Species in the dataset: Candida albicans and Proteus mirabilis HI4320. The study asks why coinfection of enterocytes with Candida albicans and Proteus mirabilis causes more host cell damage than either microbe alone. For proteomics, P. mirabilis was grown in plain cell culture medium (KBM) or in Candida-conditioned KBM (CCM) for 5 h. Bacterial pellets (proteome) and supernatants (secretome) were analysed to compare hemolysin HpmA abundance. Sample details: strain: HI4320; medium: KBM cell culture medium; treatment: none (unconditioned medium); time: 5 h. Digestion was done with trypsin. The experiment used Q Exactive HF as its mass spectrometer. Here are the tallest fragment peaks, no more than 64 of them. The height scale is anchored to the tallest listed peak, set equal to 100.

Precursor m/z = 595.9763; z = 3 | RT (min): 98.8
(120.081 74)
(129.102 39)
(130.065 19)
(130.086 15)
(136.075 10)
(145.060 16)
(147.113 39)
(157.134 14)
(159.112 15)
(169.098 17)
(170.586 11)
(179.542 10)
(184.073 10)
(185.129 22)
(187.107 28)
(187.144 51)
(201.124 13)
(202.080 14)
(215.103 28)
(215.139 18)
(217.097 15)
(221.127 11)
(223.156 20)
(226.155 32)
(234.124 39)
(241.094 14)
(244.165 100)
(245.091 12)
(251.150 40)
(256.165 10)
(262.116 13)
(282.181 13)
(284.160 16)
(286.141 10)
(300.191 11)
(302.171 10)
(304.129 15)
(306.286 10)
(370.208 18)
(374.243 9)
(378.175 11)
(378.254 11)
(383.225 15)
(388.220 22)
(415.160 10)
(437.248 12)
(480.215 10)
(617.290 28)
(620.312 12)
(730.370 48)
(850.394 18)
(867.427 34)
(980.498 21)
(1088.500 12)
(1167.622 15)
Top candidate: GSNFTLSVLHLNDGSPK - 99%
Molecular formula: C78H124N22O26
Monoisotopic mass: 1784.9057 Da
Bond coverage: 9 of 16
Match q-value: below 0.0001
Source protein: Probable septum site-determining protein MinC (minC, B4EVV7)
Taxon: Proteus mirabilis
Measured neutral mass: 1784.907 Da
Labelled peaks: 120.081 = F immonium, 129.102 = y1-H2O, 130.086 = y1-NH3, 145.060 = b2, 147.113 = y1, 226.155 = y2-H2O, 241.094 = b3-H2O, 244.165 = y2, 282.181 = LSV-H2O internal, 284.160 = TLS-H2O internal, 300.191 = LSV internal, 302.171 = TLS internal, 370.208 = y4-H2O, 388.220 = y4, 437.248 = SVLH internal, 617.290 = y6, 620.312 = b6, 730.370 = y7, 850.394 = y8-NH3, 867.427 = y8, 980.498 = y9